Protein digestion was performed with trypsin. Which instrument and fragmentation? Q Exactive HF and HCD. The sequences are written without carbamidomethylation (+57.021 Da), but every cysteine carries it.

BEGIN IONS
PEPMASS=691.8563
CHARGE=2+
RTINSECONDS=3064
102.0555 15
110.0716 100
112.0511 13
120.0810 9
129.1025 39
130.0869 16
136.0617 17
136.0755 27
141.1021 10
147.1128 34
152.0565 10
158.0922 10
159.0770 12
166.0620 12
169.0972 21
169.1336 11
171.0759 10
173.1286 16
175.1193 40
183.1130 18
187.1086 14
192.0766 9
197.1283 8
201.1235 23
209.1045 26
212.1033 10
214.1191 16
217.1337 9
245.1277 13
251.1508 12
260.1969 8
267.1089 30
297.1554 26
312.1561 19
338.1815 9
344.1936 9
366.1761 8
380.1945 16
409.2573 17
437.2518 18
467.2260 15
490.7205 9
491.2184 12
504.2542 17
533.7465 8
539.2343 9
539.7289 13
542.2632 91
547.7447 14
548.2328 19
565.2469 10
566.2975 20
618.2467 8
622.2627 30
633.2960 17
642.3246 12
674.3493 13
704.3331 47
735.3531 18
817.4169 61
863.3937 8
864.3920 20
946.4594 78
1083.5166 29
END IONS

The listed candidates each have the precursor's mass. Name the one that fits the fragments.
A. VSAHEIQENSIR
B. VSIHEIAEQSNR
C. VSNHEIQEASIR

Candidate B.

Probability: 0.99
Labelled peaks: 110.0716: imm. H, 542.2632: y9++, 946.4594: y8, 817.4169: y7, 704.3331: y6, 175.1193: y1, 267.1089: internal HE, 1083.5166: y9, 201.1235: internal SI, 169.0972: b2-H2O, 566.2975: b5, 437.2518: b4, 183.1130: internal SI-H2O, 409.2573: a4, 504.2542: y4, 633.2960: y5, 173.1286: internal SI-CO, 380.1945: internal IHE, 467.2260: internal SIHE, 102.0555: imm. E, 187.1086: b2, 251.1508: internal IH, 642.3246: y11++, 158.0922: y1-NH3, 338.1815: internal SIH, 533.7465: y9-NH3++